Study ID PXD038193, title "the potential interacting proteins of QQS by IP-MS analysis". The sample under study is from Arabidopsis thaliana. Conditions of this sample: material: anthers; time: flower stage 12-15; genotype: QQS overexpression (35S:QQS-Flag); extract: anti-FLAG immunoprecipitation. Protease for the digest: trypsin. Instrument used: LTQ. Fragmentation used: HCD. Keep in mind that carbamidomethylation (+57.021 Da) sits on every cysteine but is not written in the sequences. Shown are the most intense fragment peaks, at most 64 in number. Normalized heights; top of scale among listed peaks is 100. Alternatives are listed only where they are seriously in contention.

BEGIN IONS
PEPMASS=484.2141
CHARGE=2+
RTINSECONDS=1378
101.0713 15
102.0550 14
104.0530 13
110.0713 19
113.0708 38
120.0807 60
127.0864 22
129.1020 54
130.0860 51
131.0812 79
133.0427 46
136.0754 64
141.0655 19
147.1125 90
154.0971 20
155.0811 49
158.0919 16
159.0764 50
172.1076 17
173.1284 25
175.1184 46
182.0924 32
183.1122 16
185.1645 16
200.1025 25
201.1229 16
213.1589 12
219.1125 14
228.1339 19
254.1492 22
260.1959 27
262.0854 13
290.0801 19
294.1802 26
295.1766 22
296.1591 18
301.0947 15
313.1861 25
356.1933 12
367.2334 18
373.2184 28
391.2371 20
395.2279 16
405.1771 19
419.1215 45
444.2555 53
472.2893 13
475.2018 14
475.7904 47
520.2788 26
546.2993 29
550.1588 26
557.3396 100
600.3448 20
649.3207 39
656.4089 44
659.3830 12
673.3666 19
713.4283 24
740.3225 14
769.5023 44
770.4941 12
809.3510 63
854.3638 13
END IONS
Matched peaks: 147.1125 -> y1, 260.1959 -> y2, 391.2371 -> y3, 520.2788 -> y4, 649.3207 -> y5, 809.3510 -> y6, 405.1771 -> y6 2+, 159.0764 -> b2, 129.1020 -> y1-H2O, 130.0860 -> y1-NH3, 141.0655 -> b2-H2O, 301.0947 -> b3-H2O, 131.0812 -> a2, 419.1215 -> internal CEE, 550.1588 -> internal CEEM, 102.0550 -> imm. E, 104.0530 -> imm. M, 133.0427 -> imm. C(cam)
Possible identities: {"GTCEEMIK": "tentative", "GTCEEMLK": "tentative"}